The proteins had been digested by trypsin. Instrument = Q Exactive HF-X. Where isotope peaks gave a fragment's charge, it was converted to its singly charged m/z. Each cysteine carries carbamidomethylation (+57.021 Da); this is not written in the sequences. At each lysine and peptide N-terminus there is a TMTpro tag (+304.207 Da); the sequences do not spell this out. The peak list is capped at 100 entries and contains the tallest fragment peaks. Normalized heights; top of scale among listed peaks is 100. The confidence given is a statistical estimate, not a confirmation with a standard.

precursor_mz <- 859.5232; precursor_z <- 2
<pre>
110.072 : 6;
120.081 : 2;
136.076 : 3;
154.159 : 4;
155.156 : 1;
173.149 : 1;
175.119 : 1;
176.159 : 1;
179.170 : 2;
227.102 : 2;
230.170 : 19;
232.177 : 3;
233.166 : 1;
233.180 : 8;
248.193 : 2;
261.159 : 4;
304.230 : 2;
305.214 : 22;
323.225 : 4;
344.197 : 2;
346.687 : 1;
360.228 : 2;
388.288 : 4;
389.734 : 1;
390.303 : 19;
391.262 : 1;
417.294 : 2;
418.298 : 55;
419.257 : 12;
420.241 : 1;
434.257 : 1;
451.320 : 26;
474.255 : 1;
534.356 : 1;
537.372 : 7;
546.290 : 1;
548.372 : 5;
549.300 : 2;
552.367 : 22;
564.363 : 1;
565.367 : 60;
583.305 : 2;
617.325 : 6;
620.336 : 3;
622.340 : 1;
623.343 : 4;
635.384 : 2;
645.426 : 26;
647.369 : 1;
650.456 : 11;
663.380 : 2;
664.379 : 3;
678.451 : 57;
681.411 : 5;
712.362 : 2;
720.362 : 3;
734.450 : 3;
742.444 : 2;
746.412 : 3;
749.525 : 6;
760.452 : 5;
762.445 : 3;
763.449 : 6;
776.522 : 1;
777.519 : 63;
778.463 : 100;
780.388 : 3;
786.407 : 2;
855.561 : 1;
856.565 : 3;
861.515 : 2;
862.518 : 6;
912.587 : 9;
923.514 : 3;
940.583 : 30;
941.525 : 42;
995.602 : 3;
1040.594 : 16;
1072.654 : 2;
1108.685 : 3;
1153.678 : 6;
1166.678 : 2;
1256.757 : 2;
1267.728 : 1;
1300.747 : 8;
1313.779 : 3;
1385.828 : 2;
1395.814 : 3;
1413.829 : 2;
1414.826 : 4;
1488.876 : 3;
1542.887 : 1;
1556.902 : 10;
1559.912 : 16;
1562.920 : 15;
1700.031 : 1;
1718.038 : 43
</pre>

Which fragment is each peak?
m/z 120.081: imm. F
m/z 136.076: imm. Y
m/z 227.102: int PQ[+0.9840]
m/z 233.166: int FI-CO
m/z 261.159: int FI
m/z 305.214: intact tag
m/z 360.228: int FIV
m/z 389.734: y4++
m/z 390.303: a1+
m/z 418.298: b1+
m/z 451.320: y1+
m/z 534.356: y2-H2O+
m/z 537.372: a2+
m/z 552.367: y2+
m/z 565.367: b2+
m/z 650.456: a3+
m/z 664.379: y3-NH3+
m/z 678.451: b3+
m/z 681.411: y3+
m/z 749.525: a4+
m/z 760.452: y4-H2O+
m/z 777.519: b4+
m/z 778.463: y4+
m/z 912.587: a5+
m/z 923.514: y5-H2O+
m/z 940.583: b5+
m/z 941.525: y5+
m/z 1040.594: y6+
m/z 1153.678: y7+
m/z 1166.678: b7+
m/z 1267.728: b8+
m/z 1300.747: y8+
m/z 1718.038: parent+

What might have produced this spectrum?
LFIVYPQ[+0.9840]TK
Confidence in the match: 99%